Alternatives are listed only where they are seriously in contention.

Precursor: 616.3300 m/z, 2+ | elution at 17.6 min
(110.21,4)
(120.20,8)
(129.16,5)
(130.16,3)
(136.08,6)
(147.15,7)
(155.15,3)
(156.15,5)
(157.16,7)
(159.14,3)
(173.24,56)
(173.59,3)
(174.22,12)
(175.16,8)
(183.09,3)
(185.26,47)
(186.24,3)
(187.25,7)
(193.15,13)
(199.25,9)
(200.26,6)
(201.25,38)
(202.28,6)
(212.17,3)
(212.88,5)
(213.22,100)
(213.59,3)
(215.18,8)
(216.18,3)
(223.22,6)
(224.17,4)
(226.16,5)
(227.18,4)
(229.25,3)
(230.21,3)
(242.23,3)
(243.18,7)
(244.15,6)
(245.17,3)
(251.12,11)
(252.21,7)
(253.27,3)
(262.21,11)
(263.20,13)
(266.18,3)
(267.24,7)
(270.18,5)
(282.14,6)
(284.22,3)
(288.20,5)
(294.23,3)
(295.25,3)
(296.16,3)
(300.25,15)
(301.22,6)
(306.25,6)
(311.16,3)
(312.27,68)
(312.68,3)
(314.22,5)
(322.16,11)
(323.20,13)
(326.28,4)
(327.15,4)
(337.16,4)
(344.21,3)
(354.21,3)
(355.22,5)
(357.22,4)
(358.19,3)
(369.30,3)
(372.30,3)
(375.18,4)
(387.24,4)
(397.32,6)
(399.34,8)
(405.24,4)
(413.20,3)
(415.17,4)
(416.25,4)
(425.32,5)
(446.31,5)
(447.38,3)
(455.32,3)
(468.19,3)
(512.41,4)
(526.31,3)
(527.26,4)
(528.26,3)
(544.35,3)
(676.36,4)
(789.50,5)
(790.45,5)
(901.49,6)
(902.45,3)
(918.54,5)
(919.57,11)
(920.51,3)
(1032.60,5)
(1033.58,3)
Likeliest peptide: SLIENTQAIDK
Match probability: 0.99
Modified residues: none; Formula: C52H90N14O20; Calculated mass: 1230.6456 Da; Precursor error: -0.1 ppm; Share of listed intensity explained: 21%; Species: Apis mellifera; Neutral mass: 1230.645 Da; Order taken from the database: S1-L2, N5-Q7
Ions assigned: {"y1": 147.15, "y2": 262.21, "y3": 375.18, "y4": 446.31, "y7": 789.50, "y8": 918.54, "b2": 201.25, "b3": 314.22, "y1-H2O": 129.16, "y3-H2O": 357.22, "y8-NH3": 901.49, "b2-H2O": 183.09, "b3-H2O": 296.16, "b4-H2O": 425.32, "a2": 173.24, "y8-NH3 isotope": 902.45}

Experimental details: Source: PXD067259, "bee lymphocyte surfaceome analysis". The sample was obtained from Apis mellifera. Sample conditions: material: hemocytes; extract: cell-surface tryptic shaving peptides. Protease used: trypsin. The peptide ions were fragmented by HCD; the mass spectrometer was Orbitrap Exploris 240. Fragment m/z values are accurate only to about 0.5.